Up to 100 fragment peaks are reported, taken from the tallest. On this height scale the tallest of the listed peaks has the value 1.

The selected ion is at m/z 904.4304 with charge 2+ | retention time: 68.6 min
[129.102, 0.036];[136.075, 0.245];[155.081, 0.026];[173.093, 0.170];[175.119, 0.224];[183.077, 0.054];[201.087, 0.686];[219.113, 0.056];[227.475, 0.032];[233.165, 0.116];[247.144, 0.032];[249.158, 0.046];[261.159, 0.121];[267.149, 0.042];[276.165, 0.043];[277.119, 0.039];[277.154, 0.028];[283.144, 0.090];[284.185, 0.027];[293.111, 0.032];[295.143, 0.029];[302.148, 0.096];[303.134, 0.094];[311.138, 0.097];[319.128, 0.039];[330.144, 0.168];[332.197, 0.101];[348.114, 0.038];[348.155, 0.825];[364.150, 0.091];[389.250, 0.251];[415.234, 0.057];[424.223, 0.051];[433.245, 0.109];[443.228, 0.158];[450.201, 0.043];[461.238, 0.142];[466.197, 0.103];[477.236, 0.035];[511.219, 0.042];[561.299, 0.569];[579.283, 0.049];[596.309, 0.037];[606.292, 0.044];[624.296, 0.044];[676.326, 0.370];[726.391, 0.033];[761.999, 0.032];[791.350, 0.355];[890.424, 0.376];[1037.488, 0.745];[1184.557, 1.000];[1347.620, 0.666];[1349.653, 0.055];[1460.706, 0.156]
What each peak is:
* 175.119 = y1 +R
* 276.165 = y2 +T
* 389.250 = y3 +I
* 561.299 = y5 +GD
* 676.326 = y6 +D
* 791.350 = y7 +D
* 890.424 = y8 +V
* 1037.488 = y9 +F
* 1184.557 = y10 +F
* 1347.620 = y11 +Y
* 1460.706 = y12 +L
* 201.087 = b2 +EA
* 348.155 = b3 +F
* 461.238 = b4 +L
* 624.296 = b5 +Y
* 183.077 = b2-H2O
* 330.144 = b3-H2O
* 443.228 = b4-H2O
* 606.292 = b5-H2O
* 173.093 = a2
* 433.245 = a4
* 596.309 = a5
* 219.113 = internal-AF
* 233.165 = internal-FL-CO
* 247.144 = internal-FV
* 249.158 = internal-LY-CO
* 261.159 = internal-FL
* 267.149 = internal-FF-CO
* 277.154 = internal-LY
* 283.144 = internal-YF-CO
* 295.143 = internal-FF
* 311.138 = internal-YF
* 332.197 = internal-AFL
* 424.223 = internal-FLY
* 136.075 = Imm-Y
Peptide call: EAFLYFFVDDGDITR
Reliability: 99%
Mods: none
Elemental formula: C85H118N18O26
Share of listed intensity explained: 89%
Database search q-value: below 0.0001
Observed mass: 1806.846 Da

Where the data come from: Sample from Myxococcus xanthus DK 1622. Recorded for this sample: strain: DK1622 derivative. The protease used was trypsin. Acquisition instrument: Q Exactive.